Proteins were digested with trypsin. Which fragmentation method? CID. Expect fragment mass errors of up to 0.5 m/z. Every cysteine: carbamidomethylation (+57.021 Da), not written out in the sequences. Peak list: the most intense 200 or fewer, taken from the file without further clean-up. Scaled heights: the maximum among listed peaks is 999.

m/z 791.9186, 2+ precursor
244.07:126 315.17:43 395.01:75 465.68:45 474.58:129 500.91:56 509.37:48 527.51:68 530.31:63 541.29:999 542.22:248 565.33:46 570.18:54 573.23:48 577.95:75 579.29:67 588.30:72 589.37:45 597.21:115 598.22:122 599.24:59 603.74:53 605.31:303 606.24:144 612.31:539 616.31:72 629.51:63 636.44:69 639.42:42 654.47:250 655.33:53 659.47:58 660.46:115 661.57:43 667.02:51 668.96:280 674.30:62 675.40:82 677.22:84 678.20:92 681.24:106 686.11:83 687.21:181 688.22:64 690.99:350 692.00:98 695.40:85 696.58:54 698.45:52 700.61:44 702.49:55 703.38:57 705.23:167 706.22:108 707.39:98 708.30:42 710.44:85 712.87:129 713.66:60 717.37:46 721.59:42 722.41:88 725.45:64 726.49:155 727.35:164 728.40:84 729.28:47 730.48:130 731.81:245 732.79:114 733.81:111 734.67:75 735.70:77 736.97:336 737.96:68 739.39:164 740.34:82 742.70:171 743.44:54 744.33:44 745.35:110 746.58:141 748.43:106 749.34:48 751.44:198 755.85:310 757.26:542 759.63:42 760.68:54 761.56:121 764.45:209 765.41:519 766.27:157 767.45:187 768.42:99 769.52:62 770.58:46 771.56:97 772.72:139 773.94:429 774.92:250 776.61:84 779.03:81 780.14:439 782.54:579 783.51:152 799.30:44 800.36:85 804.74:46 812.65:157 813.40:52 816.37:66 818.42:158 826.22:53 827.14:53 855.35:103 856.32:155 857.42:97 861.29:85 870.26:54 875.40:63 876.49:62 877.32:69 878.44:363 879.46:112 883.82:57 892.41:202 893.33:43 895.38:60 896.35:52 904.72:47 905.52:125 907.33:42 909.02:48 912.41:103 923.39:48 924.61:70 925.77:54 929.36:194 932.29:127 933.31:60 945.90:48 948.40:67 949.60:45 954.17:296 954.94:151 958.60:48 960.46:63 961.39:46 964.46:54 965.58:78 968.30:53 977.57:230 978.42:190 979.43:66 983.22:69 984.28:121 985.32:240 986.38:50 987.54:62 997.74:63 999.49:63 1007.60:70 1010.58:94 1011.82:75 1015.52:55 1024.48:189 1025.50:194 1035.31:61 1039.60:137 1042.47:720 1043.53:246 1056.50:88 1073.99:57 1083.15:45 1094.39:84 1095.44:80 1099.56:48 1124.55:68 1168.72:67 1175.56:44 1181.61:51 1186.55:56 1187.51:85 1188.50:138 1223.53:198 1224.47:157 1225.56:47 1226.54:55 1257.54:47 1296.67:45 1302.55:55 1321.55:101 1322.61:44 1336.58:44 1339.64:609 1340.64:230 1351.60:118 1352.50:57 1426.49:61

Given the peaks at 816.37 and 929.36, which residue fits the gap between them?
Gap of 112.99 observed, consistent with residue mass 113.08 for leucine or isoleucine (L/I).

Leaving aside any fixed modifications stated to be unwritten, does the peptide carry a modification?
None to report.

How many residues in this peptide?
A total of 15 residues.

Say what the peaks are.
y2 +PK	244.07
y5 +PSI	541.29
y6 +L	654.47
y7 +I	767.45
y9 +NE	1010.58
y11 +SA	1168.72
b6	573.23
b7 +N	687.21
b8 +E	816.37
b9 +I	929.36
b10 +L	1042.47
b12 +PS	1226.54
b13 +I	1339.64
b8-NH3	799.30
b9-NH3	912.41
b10-H2O	1024.48
b10-NH3	1025.50
b13-H2O	1321.55
parent-H2O^2	782.54
y5+i	542.22
y6+i	655.33
b7+i	688.22
y7+i	768.42
b10+i	1043.53
b13+i	1340.64

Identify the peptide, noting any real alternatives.
GDLESANEILPSIPK 99%